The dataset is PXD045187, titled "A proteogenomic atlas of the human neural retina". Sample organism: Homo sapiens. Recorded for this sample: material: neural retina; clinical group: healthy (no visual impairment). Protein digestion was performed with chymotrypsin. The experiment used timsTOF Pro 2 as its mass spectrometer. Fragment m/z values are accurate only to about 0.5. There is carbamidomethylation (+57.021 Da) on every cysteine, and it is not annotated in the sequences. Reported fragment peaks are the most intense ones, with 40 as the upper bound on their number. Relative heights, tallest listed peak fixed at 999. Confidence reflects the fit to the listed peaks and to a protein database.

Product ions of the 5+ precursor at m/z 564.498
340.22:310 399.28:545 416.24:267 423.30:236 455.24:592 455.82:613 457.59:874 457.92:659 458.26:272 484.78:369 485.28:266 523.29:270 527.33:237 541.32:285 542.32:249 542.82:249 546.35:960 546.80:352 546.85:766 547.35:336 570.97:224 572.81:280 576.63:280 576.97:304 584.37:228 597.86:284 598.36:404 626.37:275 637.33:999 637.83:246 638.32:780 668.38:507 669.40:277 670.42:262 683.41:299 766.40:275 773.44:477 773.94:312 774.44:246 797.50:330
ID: HVANTDKKSYEPLEDPGVKSVTKIY (0.90)
Explained intensity: 19% | Cleavages seen: 6 of 24 | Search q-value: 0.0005 | Protein: Transaldolase (TALDO1, P37837) | Position in protein: 197-221 | Organism: Homo sapiens | Neutral mass: 2817.454 Da | Order taken from the database: H1-T5, D6-K7, K8-Y10, P12-L13, E14-T22, K23-Y25
Peaks accounted for: y3 at 423.30 | y12++ at 668.38 | y14++ at 773.44 | b5 at 523.29 | b7 at 766.40 | b10++ at 572.81 | b11++ at 637.33